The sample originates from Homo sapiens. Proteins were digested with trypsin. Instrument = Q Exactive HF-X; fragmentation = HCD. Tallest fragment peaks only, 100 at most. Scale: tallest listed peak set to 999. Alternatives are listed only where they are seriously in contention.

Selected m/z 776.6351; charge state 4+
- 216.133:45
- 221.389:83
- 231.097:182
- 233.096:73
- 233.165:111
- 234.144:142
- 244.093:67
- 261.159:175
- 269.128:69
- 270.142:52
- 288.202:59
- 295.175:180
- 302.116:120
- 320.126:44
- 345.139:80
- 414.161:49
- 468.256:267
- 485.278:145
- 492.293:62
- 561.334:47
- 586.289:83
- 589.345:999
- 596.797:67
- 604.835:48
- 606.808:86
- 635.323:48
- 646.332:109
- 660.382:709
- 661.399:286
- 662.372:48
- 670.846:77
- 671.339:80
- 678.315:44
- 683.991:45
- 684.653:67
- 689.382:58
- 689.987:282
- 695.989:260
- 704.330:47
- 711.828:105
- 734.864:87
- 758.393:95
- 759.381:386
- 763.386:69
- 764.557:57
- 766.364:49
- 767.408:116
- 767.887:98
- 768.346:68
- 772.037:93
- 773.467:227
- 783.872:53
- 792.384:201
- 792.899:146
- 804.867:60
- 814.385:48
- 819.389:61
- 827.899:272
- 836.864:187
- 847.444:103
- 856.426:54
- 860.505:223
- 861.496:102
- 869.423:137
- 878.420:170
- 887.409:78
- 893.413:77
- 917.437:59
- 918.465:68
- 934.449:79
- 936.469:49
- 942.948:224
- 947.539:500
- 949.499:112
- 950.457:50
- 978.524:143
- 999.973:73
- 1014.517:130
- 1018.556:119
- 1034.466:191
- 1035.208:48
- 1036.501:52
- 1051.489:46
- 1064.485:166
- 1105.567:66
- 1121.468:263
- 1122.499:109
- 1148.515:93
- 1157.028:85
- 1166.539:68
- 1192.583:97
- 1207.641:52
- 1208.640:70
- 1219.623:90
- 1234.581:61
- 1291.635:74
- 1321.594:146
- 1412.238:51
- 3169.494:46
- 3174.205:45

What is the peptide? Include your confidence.
KQVENKENIEGAQDATENSASSLAPGFIR
Estimated probability: 0.99

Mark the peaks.
231.097 → internal-TE
233.165 → internal-FI-CO
244.093 → internal-EN
261.159 → internal-FI
288.202 → y2
295.175 → y5++
345.139 → internal-TEN
485.278 → b4
492.293 → y4
589.345 → y5
606.808 → b10++
635.323 → b11++
660.382 → y6
670.846 → b12++
695.989 → b19+++
734.864 → b13++
773.467 → y7
783.872 → b14-NH3++
792.384 → b14++
819.389 → b15-NH3++
827.899 → b15++
860.505 → y8
869.423 → b16-H2O++
878.420 → b16++
934.449 → b17-NH3++
942.948 → b17++
947.539 → y9
999.973 → b18++
1018.556 → y10
1034.466 → b19-H2O++
1157.028 → b22-H2O++
1219.623 → y12

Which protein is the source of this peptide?
Tyrosine-protein kinase ABL2 (ABL2, P42684), residues 584 to 612.

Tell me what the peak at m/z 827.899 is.
The signal at m/z 827.899 corresponds to b15++, namely the first 15 residues (KQVENKENIEGAQDA), charge 2+.

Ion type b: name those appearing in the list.
b4, b10, b11, b12, b13, b14, b15, b16, b17, b18 and b19.

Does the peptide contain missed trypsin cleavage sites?
Cleavage did not occur after K1 and K6; the total is 2.